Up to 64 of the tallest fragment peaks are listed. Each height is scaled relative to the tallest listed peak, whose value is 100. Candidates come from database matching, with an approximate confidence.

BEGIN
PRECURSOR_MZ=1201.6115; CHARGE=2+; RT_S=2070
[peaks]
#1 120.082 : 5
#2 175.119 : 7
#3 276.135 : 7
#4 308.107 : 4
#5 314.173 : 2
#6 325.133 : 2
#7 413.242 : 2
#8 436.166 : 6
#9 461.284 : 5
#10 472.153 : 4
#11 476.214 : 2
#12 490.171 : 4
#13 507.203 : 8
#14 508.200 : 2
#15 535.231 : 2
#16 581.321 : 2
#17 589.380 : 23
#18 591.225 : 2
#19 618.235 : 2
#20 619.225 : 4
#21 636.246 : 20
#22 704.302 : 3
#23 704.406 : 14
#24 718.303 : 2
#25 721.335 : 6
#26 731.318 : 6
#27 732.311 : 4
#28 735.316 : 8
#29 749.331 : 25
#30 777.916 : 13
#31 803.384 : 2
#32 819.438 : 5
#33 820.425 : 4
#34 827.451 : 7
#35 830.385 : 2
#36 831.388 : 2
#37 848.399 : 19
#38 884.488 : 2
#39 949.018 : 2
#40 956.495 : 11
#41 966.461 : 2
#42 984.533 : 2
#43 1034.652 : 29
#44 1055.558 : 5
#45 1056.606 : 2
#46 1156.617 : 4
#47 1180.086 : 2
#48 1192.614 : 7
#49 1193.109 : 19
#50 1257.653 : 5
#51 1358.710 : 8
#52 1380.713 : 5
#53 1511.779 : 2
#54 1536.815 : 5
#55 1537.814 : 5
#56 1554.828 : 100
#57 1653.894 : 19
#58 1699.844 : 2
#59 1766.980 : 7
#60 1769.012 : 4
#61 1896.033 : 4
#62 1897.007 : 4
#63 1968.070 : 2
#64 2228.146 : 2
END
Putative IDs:
* C(cam)FQAEIVPVTTTVHDDKGTKR [99%]
Mods: carbamidomethylation on C1; Formula: C103H168N30O34S; Theoretical neutral mass: 2401.2060 Da; Precursor error: +1.0 ppm; Explained intensity: 80%; Source protein: 3-ketoacyl-CoA thiolase, peroxisomal (ACAA1, P09110); Organism: Homo sapiens
Fragment annotation: immonium F 120.082, y(1)+ 175.119, int. FQ 276.135, b(2)+ 308.107, int. AEI 314.173, int. AEIV 413.242, b(3)+ 436.166, y(4)+ 461.284, int. FQAE 476.214, b(4)+ 507.203, y(5)+ 589.380, b(5)-H2O+ 618.235, b(5)-NH3+ 619.225, b(5)+ 636.246, y(6)+ 704.406, a(6)+ 721.335, b(6)-H2O+ 731.318, b(6)-NH3+ 732.311, b(6)+ 749.331, y(14)++ 777.916, y(7)+ 819.438, y(15)++ 827.451, b(7)-H2O+ 830.385, b(7)-H2O+ M+1 831.388, b(7)+ 848.399, y(8)+ 956.495, y(9)+ 1055.558, y(10)+ 1156.617, p-H2O++ 1192.614, p-NH3++ 1193.109, y(11)+ 1257.653, y(12)+ 1358.710, y(14)-H2O+ 1536.815, y(14)-NH3+ 1537.814, y(14)+ 1554.828, y(15)+ 1653.894, y(16)+ 1766.980, y(17)+ 1896.033

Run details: Biological source: Homo sapiens. Fragmentation type: HCD.